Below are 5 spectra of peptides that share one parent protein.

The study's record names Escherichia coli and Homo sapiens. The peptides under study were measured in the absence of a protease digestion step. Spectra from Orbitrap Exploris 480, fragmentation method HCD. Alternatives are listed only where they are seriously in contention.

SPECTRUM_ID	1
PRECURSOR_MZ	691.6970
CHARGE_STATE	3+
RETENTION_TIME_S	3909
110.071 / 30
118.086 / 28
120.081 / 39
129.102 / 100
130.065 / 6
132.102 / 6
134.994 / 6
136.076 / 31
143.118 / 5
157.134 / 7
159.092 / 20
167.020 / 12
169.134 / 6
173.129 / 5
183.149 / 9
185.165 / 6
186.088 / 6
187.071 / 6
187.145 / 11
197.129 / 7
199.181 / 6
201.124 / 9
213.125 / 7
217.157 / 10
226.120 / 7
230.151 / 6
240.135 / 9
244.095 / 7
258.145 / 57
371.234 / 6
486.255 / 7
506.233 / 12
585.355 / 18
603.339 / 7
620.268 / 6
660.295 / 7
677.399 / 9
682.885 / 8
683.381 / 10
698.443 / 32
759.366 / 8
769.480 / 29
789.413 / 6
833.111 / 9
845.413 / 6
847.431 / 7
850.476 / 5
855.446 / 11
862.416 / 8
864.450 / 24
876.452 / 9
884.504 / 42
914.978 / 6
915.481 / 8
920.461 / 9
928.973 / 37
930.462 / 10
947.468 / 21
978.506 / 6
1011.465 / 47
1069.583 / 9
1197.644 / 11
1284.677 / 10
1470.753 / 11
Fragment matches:
  118.086 y1 +V
  217.157 y2 +V
  603.339 y5 +KEE
  789.413 y6 +W
  876.452 y7 +S
  585.355 b5
  698.443 b6 +L
  769.480 b7 +A
  884.504 b8 +D
  1069.583 b10 +QG
  1197.644 b11 +Q
  1284.677 b12 +S
  1470.753 b13 +W
  864.450 b15²⁺ +KE
  928.973 b16²⁺ +E
  978.506 b17²⁺ +V
  855.446 b15-H2O²⁺
  920.461 b16-NH3²⁺
  157.134 a2
  486.255 KEEV internal
  159.092 immonium W
Top candidate: ALRMLLADQGQSWKEEVV
Posterior probability: 0.99

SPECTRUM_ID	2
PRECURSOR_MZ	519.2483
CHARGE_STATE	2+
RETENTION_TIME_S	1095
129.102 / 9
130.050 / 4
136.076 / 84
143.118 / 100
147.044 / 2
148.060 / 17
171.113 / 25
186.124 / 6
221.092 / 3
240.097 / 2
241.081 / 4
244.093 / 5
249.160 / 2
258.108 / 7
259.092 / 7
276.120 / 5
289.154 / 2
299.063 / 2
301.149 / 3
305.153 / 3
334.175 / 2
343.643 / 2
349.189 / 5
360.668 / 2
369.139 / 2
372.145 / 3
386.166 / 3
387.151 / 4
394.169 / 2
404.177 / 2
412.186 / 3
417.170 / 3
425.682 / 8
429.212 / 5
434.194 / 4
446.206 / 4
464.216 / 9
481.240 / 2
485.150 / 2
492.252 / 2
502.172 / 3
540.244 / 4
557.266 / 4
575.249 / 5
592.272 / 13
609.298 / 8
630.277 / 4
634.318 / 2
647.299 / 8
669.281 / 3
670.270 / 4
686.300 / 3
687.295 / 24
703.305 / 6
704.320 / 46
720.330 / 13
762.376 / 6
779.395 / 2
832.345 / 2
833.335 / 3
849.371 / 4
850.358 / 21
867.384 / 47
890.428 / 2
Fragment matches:
  148.060 y1 +E
  276.120 y2 +Q
  404.177 y3 +Q
  647.299 y5 +KD
  704.320 y6 +G
  867.384 y7 +Y
  434.194 y7²⁺
  171.113 b2 +GL
  334.175 b3 +Y
  634.318 b6 +GKD
  762.376 b7 +Q
  890.428 b8 +Q
  130.050 y1-H2O
  258.108 y2-H2O
  259.092 y2-NH3
  386.166 y3-H2O
  387.151 y3-NH3
  630.277 y5-NH3
  687.295 y6-NH3
  849.371 y7-H2O
  850.358 y7-NH3
  425.682 y7-NH3²⁺
  143.118 a2
  186.124 GK internal
  221.092 YG internal
  244.093 DQ internal
  301.149 GKD internal
  349.189 YGK internal
  429.212 GKDQ internal
  464.216 YGKD internal
  136.076 immonium Y
Top candidate: GLYGKDQQE
Posterior probability: 0.99

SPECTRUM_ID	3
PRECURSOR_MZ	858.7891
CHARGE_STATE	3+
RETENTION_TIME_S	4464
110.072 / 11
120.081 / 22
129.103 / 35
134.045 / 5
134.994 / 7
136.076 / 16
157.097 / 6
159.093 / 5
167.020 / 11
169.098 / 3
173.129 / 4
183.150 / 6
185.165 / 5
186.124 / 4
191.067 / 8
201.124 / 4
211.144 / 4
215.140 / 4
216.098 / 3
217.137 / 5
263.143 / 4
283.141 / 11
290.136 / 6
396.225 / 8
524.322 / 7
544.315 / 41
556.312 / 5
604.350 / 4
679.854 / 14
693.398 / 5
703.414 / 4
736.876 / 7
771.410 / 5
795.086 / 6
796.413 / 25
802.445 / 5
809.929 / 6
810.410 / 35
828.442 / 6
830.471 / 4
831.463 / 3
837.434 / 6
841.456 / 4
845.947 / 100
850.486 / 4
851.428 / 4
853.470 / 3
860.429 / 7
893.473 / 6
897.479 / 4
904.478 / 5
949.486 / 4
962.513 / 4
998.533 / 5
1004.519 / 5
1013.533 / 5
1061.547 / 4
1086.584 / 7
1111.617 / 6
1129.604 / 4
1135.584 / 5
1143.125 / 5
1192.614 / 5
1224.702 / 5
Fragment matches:
  134.045 y1 +D
  191.067 y2 +G
  290.136 y3 +V
  893.473 y9
  1135.584 y11 +NQ
  283.141 b3 +PGQ
  396.225 b4 +L
  524.322 b5 +K
  897.479 b8 +PFE
  998.533 b9 +T
  1111.617 b10 +L
  556.312 b10²⁺
  1224.702 b11 +L
  841.456 b15²⁺
  962.513 b18²⁺ +GGK
  1086.584 b20²⁺ +TF
  1143.125 b21²⁺ +I
  604.350 b6-NH3
  120.081 immonium F
Top candidate: PGQLKPFETLLSQNQGGKTFIVGD
Posterior probability: 0.99

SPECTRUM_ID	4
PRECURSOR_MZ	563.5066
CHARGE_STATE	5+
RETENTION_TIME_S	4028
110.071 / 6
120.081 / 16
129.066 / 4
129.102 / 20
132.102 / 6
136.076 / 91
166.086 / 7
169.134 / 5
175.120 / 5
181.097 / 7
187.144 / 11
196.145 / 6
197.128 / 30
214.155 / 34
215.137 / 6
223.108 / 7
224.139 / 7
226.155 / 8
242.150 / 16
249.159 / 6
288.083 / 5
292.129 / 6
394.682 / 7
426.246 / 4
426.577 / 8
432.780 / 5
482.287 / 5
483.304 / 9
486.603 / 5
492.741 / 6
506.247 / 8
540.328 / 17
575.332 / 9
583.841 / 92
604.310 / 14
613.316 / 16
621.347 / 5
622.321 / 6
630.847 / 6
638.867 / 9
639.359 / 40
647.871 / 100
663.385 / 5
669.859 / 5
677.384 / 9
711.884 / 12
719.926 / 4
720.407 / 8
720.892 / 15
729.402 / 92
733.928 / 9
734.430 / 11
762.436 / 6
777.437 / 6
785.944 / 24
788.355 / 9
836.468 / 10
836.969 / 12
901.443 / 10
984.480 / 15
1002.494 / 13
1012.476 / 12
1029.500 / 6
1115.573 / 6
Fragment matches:
  175.120 y1 +R
  482.287 y4 +HLG
  432.780 y7²⁺ +ILR
  483.304 y8²⁺ +T
  540.328 y9²⁺ +N
  583.841 y10²⁺ +S
  647.871 y11²⁺ +Q
  729.402 y12²⁺ +Y
  486.603 y12³⁺
  785.944 y13²⁺ +L
  836.468 y14²⁺ +T
  242.150 b2 +QL
  1029.500 b9
  622.321 b11²⁺ +LT
  575.332 y10-NH3²⁺
  638.867 y11-H2O²⁺
  639.359 y11-NH3²⁺
  720.892 y12-NH3²⁺
  777.437 y13-NH3²⁺
  224.139 b2-H2O
  1012.476 b9-NH3
  506.247 b9-H2O²⁺
  613.316 b11-H2O²⁺
  669.859 b12-H2O²⁺
  214.155 a2
  226.155 PK internal
  288.083 DGD internal
  292.129 YQ internal
  110.071 immonium H
  120.081 immonium F
  136.076 immonium Y
  836.969 y14²⁺ isotope
Top candidate: QLPKFQDGDLTLYQSNTILRHLGR
Posterior probability: 0.99

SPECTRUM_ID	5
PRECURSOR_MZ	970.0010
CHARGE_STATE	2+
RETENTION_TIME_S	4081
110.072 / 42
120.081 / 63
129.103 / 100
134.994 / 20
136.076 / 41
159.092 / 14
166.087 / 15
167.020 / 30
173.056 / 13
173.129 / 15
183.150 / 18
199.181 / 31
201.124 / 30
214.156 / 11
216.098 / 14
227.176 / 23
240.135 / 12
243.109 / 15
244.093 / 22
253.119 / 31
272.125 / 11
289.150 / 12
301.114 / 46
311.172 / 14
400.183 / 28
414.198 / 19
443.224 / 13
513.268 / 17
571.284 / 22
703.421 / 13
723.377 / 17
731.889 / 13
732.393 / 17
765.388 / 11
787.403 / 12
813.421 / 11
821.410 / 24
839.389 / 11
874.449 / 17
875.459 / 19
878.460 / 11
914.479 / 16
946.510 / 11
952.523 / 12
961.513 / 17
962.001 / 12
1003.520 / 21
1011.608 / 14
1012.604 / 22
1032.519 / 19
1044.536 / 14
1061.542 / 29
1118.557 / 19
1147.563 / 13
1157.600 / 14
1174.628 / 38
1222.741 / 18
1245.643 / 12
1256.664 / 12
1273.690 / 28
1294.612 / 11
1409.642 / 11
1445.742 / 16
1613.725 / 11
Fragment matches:
  166.087 y1 +F
  253.119 y2 +S
  765.388 y7
  878.460 y8 +I
  201.124 b2 +LS
  443.224 b4 +QN
  571.284 b5 +Q
  813.421 b8 +GGK
  914.479 b9 +T
  1061.542 b10 +F
  1174.628 b11 +I
  1273.690 b12 +V
  1445.742 b14 +GD
  723.377 b14²⁺
  787.403 b15²⁺ +Q
  311.172 b3-H2O
  1157.600 b11-NH3
  1256.664 b12-NH3
  173.129 a2
  243.109 QGG internal
  272.125 VGD internal
  301.114 GDQ internal
  400.183 VGDQ internal
  414.198 GDQI internal
  120.081 immonium F
Top candidate: LSQNQGGKTFIVGDQISF
Posterior probability: 0.99

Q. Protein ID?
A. Glutathione S-transferase P (GSTP1, P09211, Homo sapiens).

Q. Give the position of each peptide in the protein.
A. ALRMLLADQGQSWKEEVV (17-34), QLPKFQDGDLTLYQSNTILRHLGR (52-75), GLYGKDQQE (78-86), PGQLKPFETLLSQNQGGKTFIVGD (124-147), LSQNQGGKTFIVGDQISF (134-151).

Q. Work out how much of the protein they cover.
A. They cover 79 of 210 residues (38%).